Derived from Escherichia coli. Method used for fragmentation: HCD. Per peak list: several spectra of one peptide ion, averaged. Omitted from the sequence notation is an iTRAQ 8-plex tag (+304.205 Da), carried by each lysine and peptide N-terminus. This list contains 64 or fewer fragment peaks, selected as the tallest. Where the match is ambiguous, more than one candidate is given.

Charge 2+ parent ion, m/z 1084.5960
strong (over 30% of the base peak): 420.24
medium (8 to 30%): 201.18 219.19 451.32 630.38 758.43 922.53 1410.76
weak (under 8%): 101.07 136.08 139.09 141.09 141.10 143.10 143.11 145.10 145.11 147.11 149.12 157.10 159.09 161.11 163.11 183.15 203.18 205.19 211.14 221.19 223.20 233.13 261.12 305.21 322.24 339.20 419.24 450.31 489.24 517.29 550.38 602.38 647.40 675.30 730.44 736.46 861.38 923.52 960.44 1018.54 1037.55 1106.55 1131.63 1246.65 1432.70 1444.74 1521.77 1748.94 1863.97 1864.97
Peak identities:
ion	m/z
y1	451.32
y2	550.38
y3	736.46
y5	922.53
y6	1037.55
y9	1410.76
y12	1748.94
b1	420.24
b2	517.29
b3	630.38
b4	758.43
b6	1018.54
b7	1131.63
b8	1246.65
a3	602.38
a4	730.44
internal PI-CO	183.15
internal PI	211.14
internal PY-CO	233.13
internal PY	261.12
internal PIQ	339.20
internal PYID	489.24
internal PYIDGE	675.30
imm. Q	101.07
imm. Y	136.08
imm. W	159.09
whole tag	305.21
y5 13C	923.52
Possible sequences:
- DPIQPYIDGEWVK | 99%
PTMs: only the fixed ones
Molecular formula: C87[13C]14H154N22[15N]2O28
Calculated monoisotopic mass: 2167.1775 Da
Backbone bonds with an ion: 10 of 12
Source protein: Cytosol non-specific dipeptidase (pepD, P15288)
Position in protein: 94-106
Residues the ladder does not order: P5-Y6, G9-E10